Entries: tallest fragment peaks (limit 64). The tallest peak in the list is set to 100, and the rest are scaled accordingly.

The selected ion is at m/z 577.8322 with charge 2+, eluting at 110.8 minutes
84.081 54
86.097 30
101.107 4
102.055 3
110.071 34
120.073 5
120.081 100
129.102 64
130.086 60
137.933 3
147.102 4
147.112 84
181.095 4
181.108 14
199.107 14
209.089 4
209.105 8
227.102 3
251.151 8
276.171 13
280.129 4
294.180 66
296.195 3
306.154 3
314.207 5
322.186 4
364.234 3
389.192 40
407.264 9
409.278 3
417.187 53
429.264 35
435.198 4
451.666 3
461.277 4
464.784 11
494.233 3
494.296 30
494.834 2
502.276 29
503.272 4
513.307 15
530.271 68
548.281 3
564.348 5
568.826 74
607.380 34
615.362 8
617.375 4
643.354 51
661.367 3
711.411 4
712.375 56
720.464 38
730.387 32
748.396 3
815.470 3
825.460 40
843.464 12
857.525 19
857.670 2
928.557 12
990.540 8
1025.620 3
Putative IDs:
- EPAHLLSLFK	99%
Precursor error: +0.3 ppm | Share of listed intensity explained: 83% | Bonds covered: 9 of 9 | Protein match: Scinderin (Scin, Q60604) | Organism: Mus musculus | Measured neutral mass: 1153.650 Da | Order taken from the database: none
Interpreted peaks: 84.081 is immonium K-NH3; 86.097 is immonium L/I; 101.107 is immonium K; 102.055 is a1; 110.071 is immonium H; 120.081 is immonium F; 129.102 is y1-H2O; 130.086 is y1-NH3; 147.112 is y1; 181.108 is AH-CO internal; 199.107 is a2; 209.089 is b2-H2O; 209.105 is AH internal; 227.102 is b2; 251.151 is HL internal; 276.171 is y2-H2O; 280.129 is b3-H2O; 294.180 is y2; 296.195 is LLS-H2O internal; 306.154 is PAH internal; 314.207 is LLS internal; 322.186 is AHL internal; 364.234 is HLL internal; 407.264 is y3; 417.187 is b4-H2O; 429.264 is y7++; 435.198 is b4; 461.277 is LSLF internal; 464.784 is y8++; 494.296 is y4; 513.307 is y9++; 530.271 is b5-H2O; 548.281 is b5; 568.826 is p-H2O++; 607.380 is y5; 643.354 is b6-H2O; 661.367 is b6; 720.464 is y6; 730.387 is b7-H2O; 748.396 is b7; 843.464 is b8-H2O; 857.525 is y7; 928.557 is y8; 990.540 is b9-H2O; 1025.620 is y9

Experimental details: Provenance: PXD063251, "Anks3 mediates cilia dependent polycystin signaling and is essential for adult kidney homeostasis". The biological source of the sample is Mus musculus. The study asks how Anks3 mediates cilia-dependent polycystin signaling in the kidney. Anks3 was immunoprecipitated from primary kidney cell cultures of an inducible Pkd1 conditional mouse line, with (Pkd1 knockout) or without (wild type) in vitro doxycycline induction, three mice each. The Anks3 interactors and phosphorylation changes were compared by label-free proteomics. Experimental condition: strain: Pkd1 flox/flox; Pax8rtTA; TetOCre; material: primary kidney cell culture; extract: anti-Anks3 immunoprecipitate, 75 kDa gel band. The enzyme used for digestion was trypsin. Instrument | Q Exactive Plus.